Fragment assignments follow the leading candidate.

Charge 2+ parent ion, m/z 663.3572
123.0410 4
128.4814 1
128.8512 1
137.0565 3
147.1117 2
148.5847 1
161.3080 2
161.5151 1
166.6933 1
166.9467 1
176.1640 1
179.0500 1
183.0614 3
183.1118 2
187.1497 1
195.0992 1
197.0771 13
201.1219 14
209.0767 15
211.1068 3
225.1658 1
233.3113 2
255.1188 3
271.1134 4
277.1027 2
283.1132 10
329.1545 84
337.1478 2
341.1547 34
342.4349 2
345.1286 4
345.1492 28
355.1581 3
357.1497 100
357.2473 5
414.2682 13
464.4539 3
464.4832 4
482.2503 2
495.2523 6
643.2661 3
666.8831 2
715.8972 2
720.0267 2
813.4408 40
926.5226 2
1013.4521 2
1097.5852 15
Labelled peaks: {"y1": 147.1117, "y3": 357.2473, "y4": 414.2682, "y8": 813.4408, "y9": 926.5226, "y11": 1097.5852, "b2-H2O": 211.1068, "b5-H2O": 495.2523, "a2": 201.1219}
Best candidate: EVGNLGDQVGPIK - almost certain, 99%
Mods: none
Molecular formula: C57H96N16O20
Calculated monoisotopic mass: 1324.6987 Da
Mass error: +0.9 ppm
Explained intensity: 22%
Bond coverage: 6 of 12
Neutral mass: 1324.700 Da

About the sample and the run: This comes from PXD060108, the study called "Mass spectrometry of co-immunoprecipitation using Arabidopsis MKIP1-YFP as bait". The sample under study is from Arabidopsis thaliana. Sample conditions: strain: Col-0; extract: anti-YFP co-immunoprecipitate. Enzymatic digestion was performed using trypsin. MS instrument: Q Exactive. Note that fragments of known charge are reported as if singly charged.